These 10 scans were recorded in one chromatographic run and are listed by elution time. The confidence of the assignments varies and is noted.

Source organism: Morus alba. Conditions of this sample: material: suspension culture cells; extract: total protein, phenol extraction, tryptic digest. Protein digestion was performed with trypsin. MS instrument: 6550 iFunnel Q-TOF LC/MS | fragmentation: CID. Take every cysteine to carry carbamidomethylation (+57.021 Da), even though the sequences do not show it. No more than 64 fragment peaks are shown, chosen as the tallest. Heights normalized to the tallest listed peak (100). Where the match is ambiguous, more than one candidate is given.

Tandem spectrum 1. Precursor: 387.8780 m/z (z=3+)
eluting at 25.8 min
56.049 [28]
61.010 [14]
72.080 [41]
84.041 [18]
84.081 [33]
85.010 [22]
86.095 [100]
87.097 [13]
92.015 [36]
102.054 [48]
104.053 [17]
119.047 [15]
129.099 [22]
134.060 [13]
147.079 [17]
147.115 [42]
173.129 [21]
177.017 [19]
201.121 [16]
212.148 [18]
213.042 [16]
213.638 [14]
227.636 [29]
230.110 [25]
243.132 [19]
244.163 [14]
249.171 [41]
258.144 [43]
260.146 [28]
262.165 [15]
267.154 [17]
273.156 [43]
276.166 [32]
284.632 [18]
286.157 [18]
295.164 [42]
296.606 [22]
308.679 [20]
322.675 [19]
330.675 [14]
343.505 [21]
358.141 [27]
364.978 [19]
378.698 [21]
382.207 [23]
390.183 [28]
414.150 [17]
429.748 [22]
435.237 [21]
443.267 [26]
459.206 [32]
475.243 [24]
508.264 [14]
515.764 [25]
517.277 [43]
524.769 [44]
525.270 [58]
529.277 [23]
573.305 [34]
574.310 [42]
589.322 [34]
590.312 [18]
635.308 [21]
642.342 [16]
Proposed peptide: unknown
Observed mass: 1160.612 Da

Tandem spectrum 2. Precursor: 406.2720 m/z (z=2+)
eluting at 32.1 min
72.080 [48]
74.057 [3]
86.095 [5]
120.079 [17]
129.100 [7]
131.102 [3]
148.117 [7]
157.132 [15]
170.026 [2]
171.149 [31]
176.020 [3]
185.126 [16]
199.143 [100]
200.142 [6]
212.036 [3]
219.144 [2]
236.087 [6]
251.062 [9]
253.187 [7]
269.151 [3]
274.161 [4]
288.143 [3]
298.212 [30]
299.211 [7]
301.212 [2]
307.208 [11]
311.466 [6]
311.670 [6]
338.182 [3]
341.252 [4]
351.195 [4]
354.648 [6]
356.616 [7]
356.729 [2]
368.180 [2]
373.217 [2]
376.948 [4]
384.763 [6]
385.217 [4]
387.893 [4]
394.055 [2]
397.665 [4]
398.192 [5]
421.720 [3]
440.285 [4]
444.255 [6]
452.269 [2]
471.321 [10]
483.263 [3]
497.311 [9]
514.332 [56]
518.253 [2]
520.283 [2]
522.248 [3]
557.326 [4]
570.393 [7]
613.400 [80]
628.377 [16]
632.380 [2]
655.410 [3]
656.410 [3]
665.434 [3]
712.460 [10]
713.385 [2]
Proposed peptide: no reliable match
Observed mass: 810.529 Da

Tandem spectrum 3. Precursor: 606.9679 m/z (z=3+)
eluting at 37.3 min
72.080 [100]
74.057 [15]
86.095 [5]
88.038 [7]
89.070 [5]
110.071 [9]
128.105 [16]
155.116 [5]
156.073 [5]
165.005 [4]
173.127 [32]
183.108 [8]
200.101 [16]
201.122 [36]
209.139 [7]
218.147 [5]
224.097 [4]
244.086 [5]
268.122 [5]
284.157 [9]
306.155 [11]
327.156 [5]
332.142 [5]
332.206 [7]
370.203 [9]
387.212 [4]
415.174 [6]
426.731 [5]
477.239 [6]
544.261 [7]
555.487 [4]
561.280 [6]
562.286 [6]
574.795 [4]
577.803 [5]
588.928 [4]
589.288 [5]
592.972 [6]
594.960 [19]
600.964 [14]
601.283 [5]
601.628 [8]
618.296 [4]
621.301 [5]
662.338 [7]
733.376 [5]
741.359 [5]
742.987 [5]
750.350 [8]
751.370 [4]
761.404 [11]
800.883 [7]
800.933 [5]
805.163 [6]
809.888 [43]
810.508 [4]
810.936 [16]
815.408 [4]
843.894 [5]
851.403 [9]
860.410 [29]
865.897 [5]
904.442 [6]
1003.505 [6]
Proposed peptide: no confident match
Observed mass: 1817.882 Da

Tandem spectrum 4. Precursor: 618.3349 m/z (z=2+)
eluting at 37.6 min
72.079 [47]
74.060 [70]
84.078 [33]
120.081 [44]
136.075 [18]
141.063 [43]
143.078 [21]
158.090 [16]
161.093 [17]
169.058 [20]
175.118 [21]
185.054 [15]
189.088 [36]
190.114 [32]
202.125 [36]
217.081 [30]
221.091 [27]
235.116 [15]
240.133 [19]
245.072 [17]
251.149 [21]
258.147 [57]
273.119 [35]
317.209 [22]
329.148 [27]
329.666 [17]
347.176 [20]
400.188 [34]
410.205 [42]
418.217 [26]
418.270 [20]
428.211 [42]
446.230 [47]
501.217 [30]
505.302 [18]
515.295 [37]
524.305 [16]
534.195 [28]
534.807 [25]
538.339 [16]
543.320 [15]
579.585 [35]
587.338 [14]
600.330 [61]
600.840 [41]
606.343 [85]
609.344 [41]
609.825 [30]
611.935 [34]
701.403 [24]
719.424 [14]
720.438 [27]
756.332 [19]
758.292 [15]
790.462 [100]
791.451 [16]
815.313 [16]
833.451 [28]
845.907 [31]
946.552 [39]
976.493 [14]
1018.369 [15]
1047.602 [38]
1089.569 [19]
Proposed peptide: GVTSTAINAFVR (50%)
Observed mass: 1234.655 Da
Interpreted peaks: 72.079: immonium V; 74.060: immonium T; 120.081: immonium F; 158.090: y1-NH3; 175.118: y1; 240.133: b3-H2O; 258.147: b3; 428.211: b5-H2O; 446.230: b5; 606.343: y5; 609.344: prec-H2O++; 609.825: prec-NH3++; 719.424: y6; 790.462: y7

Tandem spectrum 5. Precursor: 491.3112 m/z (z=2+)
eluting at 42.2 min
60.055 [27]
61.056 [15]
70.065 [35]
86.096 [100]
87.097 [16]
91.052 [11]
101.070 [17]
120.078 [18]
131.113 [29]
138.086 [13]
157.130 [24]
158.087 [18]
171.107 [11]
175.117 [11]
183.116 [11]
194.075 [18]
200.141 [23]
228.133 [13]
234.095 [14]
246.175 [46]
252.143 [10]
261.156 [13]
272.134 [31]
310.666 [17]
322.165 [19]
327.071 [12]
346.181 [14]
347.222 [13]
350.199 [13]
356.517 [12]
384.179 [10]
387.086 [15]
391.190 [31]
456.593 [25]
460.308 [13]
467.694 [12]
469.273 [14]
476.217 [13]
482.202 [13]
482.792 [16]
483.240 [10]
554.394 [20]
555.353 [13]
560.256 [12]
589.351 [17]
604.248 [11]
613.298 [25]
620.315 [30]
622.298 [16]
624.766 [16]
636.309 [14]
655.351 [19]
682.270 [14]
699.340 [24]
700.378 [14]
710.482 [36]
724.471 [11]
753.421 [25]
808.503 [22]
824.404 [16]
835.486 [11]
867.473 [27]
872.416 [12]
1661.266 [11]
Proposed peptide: none found
Observed mass: 980.608 Da

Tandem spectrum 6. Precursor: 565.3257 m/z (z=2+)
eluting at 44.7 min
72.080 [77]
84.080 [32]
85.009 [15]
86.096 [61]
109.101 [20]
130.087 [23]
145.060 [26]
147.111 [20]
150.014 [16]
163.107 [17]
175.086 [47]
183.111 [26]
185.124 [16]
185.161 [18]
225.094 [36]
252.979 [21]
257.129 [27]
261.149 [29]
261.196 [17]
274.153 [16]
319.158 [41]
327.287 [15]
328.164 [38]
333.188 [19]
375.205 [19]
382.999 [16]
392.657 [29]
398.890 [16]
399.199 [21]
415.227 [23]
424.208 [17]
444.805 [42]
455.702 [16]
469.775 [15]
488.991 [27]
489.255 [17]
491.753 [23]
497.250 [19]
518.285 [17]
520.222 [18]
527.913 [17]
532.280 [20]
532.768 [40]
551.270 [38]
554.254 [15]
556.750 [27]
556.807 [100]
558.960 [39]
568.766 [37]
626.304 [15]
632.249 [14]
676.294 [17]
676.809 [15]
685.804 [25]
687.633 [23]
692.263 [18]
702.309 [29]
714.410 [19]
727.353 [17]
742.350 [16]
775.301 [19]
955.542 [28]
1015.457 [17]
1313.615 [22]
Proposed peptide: no peptide assigned
Observed mass: 1128.637 Da

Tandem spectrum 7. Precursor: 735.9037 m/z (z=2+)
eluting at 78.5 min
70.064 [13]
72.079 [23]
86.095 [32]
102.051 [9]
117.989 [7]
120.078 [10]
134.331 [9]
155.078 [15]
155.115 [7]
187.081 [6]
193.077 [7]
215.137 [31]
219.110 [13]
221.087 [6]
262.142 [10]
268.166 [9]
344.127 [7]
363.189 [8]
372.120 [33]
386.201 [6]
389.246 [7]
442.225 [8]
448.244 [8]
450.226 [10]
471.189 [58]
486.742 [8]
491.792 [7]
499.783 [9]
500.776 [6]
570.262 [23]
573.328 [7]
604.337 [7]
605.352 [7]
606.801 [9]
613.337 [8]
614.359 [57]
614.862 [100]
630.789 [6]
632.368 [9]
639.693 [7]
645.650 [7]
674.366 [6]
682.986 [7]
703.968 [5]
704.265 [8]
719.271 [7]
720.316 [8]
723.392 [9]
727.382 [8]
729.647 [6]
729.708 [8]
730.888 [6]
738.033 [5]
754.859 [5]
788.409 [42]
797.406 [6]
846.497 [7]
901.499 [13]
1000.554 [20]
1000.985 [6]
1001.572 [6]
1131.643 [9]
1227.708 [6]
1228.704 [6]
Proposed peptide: unknown
Observed mass: 1469.793 Da

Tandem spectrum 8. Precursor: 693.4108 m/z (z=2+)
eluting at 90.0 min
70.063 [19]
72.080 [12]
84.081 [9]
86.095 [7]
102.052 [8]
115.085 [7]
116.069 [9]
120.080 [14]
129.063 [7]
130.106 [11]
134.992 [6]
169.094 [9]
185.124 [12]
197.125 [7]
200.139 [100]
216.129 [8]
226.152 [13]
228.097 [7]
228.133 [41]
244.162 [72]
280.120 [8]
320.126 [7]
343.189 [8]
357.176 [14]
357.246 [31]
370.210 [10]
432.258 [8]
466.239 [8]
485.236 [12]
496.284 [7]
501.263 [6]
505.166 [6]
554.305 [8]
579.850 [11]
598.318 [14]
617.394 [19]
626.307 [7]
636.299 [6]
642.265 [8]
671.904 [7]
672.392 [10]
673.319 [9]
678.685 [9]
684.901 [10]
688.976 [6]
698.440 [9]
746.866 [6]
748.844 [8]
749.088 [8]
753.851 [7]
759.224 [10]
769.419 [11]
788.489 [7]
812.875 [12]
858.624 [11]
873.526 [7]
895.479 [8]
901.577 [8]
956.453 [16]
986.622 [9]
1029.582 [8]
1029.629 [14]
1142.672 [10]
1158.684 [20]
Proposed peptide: no confident match
Observed mass: 1384.807 Da

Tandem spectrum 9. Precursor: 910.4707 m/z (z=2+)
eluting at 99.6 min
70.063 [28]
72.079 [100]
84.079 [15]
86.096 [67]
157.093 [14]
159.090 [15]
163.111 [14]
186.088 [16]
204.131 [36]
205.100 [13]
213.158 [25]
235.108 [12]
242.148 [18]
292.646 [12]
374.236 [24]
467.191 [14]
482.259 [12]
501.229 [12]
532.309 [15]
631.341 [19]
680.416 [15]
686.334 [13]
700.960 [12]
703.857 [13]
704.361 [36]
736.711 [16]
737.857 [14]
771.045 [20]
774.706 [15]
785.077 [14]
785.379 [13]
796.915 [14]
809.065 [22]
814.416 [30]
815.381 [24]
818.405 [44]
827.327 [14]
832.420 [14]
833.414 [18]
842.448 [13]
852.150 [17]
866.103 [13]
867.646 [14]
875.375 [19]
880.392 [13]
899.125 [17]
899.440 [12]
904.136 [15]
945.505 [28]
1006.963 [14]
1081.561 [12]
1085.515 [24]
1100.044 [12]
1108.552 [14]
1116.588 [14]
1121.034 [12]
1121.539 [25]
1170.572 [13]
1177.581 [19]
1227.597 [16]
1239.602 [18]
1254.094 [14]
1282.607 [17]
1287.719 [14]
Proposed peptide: not identified
Observed mass: 1818.927 Da

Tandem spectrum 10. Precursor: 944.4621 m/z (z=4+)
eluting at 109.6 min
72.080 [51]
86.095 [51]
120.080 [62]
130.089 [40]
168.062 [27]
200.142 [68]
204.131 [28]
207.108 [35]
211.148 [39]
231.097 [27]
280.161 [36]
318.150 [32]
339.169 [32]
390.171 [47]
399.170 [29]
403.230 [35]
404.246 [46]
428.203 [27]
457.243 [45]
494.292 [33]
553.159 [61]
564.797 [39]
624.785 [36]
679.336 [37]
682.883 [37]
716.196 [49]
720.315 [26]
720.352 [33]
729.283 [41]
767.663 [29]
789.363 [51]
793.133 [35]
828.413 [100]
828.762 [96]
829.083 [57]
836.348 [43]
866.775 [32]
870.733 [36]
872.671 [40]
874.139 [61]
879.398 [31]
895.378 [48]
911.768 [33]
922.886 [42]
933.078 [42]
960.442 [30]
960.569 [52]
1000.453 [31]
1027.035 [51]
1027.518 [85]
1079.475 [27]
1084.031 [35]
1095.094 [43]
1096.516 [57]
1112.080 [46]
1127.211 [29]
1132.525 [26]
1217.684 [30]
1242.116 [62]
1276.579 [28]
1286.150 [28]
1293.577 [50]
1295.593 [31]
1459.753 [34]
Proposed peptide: unassigned
Observed mass: 3773.819 Da